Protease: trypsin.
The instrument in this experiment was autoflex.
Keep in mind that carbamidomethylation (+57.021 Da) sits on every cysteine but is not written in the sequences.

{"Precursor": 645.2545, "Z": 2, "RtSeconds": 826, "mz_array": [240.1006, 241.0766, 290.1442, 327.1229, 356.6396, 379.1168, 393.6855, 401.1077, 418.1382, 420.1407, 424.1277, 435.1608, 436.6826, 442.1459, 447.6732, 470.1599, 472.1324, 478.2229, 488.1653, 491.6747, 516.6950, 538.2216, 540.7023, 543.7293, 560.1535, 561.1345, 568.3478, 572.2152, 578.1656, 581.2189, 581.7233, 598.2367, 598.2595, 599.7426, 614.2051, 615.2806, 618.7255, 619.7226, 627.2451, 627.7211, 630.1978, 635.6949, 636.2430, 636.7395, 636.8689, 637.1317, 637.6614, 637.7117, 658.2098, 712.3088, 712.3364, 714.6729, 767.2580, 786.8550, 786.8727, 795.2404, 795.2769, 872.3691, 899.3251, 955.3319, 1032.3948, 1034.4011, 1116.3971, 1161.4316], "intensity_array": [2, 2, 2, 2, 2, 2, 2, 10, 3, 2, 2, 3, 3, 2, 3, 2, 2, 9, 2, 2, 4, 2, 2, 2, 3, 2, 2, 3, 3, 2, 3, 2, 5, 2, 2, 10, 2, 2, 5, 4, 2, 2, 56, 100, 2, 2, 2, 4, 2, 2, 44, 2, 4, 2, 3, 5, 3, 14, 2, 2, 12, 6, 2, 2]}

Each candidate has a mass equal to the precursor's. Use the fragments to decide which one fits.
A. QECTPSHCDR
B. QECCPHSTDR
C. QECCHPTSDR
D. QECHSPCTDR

Answer: B
Match counts for b and y ions: 8 for A, 13 for B, 11 for C and 9 for D.

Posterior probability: 0.99
Annotated peaks:
240.1006: b2-H2O+
241.0766: b2-NH3+
290.1442: y2+
401.1077: b3-NH3+
418.1382: b3+
436.6826: y7++
478.2229: y4+
491.6747: b8-H2O++
516.6950: y8++
538.2216: int PHSTD
560.1535: b4-H2O+
561.1345: b4-NH3+
572.2152: y9-H2O++
578.1656: b4+
581.2189: y9++
598.2595: y5-NH3+
615.2806: y5+
636.2430: p-H2O++
636.7395: p-NH3++
712.3364: y6+
795.2404: b6-NH3+
872.3691: y7+
899.3251: b7+
1032.3948: y8+
1161.4316: y9+